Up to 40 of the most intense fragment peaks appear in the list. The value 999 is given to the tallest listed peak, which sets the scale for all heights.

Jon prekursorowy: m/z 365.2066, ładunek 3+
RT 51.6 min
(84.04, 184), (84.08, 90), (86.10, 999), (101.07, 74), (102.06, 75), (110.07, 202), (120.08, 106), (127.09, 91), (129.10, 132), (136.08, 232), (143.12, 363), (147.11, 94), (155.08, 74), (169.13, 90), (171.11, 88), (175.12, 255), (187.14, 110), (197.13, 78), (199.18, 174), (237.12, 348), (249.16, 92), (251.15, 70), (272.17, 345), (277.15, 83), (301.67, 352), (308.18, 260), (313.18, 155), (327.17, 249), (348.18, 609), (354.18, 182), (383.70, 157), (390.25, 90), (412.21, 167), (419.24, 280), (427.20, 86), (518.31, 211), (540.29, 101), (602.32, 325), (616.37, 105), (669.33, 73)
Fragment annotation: imm. L/I (86.10) | imm. F (120.08) | imm. Y (136.08) | y1 (175.12) | b5 (602.32)
Peptide matches: {"DPILYLFGR": "45%", "other": "55%"}

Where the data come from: Species listed for the study: Homo sapiens and Mus musculus. Digestion of the proteins employed trypsin. Recorded on Q Exactive.